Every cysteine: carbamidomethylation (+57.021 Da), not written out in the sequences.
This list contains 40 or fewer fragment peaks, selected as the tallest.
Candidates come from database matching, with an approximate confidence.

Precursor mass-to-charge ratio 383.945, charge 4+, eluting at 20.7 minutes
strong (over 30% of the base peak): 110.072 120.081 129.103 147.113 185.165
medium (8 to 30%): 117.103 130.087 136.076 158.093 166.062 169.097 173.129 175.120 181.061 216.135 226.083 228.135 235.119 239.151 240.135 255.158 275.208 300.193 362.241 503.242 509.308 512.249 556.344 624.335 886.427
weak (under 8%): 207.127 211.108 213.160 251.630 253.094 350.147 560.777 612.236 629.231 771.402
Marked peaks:
147.11: y1
275.21: y2
362.24: y3
509.31: y4
255.16: y4²⁺
624.34: y5
771.40: y6
886.43: y7
512.25: y8²⁺
560.78: y9²⁺
228.14: b2
129.10: y1-H2O
130.09: y1-NH3
503.24: y8-H2O²⁺
211.11: b2-NH3
169.10: int. AP
216.14: int. SK
235.12: int. PH
253.09: int. HN(+0.98)
350.15: int. PHN(+0.98)
110.07: H immonium
120.08: F immonium
Rank 1: VQNAPHN(+0.98)FDFSKK
Est. probability: 99%
Theoretical neutral mass: 1531.7419 Da
Cleavages seen: 10 of 12
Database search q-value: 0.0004
Precursor neutral mass: 1531.751 Da
Stretches of unproven order: V1-Q2, N3-A4

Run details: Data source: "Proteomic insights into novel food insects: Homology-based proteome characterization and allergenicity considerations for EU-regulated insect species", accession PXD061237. Sample details: material: dried whole insect powder. Proteins were digested with trypsin. Data acquired on Q Exactive HF.